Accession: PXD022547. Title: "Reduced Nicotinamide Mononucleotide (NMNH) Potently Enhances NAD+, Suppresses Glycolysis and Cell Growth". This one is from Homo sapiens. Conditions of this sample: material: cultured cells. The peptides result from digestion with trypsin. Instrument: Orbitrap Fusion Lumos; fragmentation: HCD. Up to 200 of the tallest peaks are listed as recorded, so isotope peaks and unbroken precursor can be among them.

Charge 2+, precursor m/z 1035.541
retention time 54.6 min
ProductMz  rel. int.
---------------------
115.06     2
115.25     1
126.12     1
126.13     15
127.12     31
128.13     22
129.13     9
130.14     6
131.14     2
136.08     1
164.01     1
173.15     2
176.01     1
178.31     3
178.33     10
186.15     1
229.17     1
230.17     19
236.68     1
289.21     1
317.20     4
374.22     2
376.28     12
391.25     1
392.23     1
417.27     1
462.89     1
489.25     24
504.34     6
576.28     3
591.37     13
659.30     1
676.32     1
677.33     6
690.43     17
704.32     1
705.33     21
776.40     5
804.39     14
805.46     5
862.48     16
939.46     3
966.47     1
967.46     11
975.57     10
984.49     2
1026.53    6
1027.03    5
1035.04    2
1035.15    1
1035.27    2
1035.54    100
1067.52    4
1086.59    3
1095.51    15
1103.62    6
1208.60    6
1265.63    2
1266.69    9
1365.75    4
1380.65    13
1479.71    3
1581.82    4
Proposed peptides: {"[TMT6plex]-SGDSEVYQLGDVSQK[TMT6plex]": "99%"}
Molecular formula: C83[13C]8H146N20[15N]2O32; Monoisotopic mass: 2069.0683 Da; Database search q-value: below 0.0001; Protein's organism: Homo sapiens; Order not shown by the fragments: none
Fragment ions: tag reporter (126.12), tag reporter (126.13), tag reporter (127.12), tag reporter (128.13), tag reporter (129.13), tag reporter (130.14), tag reporter (131.14), Y immonium (136.08), cleaved tag (230.17), a1 (289.21), b1 (317.20), b2 (374.22), y1 (376.28), b3 (489.25), y2 (504.34), b4 (576.28), y3 (591.37), a5 (677.33), y4 (690.43), b5 (705.33), a6 (776.40), b6 (804.39), y5 (805.46), y6 (862.48), a7 (939.46), b7 (967.46), y7 (975.57), p-H2O 2+ (1026.53), p-H2O 2+ M+1 (1027.03), p 2+ (1035.54), a8 (1067.52), y8-NH3 (1086.59), b8 (1095.51), y8 (1103.62), b9 (1208.60), b10 (1265.63), y9 (1266.69), y10 (1365.75), b11 (1380.65), b12 (1479.71), y12 (1581.82)